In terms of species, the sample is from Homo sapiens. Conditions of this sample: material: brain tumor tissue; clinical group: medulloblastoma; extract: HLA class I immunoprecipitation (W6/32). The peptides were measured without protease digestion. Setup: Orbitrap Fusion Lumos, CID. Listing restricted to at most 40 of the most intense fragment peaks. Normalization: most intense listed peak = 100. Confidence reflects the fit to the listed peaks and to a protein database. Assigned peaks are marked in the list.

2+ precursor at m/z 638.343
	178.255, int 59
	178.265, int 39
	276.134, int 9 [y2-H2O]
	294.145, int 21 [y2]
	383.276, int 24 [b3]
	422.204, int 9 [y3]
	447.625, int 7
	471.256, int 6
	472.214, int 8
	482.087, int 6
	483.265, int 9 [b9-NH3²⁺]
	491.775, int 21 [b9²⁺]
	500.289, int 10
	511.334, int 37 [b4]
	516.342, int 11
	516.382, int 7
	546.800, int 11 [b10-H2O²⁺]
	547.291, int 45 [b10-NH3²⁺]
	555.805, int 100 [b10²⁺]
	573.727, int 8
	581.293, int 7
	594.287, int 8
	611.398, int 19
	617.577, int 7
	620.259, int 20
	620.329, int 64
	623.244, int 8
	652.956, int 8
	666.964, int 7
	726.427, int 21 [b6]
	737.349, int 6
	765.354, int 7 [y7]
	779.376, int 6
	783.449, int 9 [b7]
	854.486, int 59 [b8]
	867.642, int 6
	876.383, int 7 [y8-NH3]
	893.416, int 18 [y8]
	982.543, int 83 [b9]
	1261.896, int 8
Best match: RLLQQSGAQQF
Certainty: very high, 99%
Alternatives: none
Modifications: none
Formula: C55H90N18O17
Calculated monoisotopic mass: 1274.6731 Da
Share of listed intensity explained: 59%
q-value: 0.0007
From protein: UAP56-interacting factor (FYTTD1, Q96QD9)